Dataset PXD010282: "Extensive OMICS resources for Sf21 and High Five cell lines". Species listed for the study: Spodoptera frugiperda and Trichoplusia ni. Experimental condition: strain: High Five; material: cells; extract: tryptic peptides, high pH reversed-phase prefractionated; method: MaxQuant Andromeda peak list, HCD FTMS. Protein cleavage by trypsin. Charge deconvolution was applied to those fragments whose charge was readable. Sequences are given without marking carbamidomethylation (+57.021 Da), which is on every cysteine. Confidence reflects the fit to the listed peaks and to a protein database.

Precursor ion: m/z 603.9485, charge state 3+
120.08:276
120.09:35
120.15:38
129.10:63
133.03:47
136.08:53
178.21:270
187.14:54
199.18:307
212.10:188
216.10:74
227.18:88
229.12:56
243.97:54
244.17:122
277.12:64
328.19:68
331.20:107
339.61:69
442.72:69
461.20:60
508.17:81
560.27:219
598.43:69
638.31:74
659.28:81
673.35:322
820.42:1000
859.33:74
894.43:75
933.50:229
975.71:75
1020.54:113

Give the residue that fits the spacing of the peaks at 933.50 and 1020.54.
The gap equals 87.04 and corresponds to serine (S), which has a residue mass of 87.03.

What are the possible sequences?
1. MSSSDPNASIFLNDSPK (confident)

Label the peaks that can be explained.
{"120.08": "imm. F", "129.10": "y1-H2O", "212.10": "internal-PN", "244.17": "y2", "331.20": "y3", "508.17": "b5", "560.27": "y5", "673.35": "y6", "820.42": "y7", "859.33": "b9-H2O", "933.50": "y8", "1020.54": "y9"}